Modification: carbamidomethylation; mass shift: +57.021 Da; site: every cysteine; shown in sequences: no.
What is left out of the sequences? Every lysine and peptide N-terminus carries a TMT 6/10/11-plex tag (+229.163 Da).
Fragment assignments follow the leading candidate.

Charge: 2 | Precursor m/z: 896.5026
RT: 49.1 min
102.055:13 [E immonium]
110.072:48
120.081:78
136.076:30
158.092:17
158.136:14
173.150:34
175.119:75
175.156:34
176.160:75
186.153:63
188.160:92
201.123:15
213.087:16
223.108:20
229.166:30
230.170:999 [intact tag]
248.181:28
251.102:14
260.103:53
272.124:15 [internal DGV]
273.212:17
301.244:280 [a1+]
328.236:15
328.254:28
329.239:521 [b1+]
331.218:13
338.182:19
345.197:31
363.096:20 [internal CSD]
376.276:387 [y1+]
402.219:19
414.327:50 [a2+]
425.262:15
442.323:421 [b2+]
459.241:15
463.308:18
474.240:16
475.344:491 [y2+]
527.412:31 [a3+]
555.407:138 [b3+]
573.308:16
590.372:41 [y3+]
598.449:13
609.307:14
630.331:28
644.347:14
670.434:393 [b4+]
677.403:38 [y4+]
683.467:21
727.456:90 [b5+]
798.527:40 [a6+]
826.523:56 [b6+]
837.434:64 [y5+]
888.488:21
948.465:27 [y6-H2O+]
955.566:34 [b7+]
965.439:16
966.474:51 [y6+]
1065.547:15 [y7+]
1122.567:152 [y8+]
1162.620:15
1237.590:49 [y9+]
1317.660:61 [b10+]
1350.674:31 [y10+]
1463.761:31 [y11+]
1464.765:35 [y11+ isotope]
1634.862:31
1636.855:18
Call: VLIDGVECSDVK
Chance of being right: 99%
Formula: C72[13C]8H136N16[15N]2O25S
Error: +2.9 ppm
Share of listed intensity explained: 80%
Bonds covered: 11 of 11
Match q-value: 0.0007
Protein match: Phosphofurin acidic cluster sorting protein 2 (Pacs2, Q3V3Q7)
Protein's organism: Mus musculus
Neutral mass: 1790.991 Da

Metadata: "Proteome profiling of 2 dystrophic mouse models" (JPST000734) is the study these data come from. Taxonomy: Mus musculus. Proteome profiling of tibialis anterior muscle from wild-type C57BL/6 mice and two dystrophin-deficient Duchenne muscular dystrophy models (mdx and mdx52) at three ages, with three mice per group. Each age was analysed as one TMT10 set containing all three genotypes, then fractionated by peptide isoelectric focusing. Peptides were produced with trypsin as the protease. The spectra come from Q Exactive, and fragmentation was by HCD.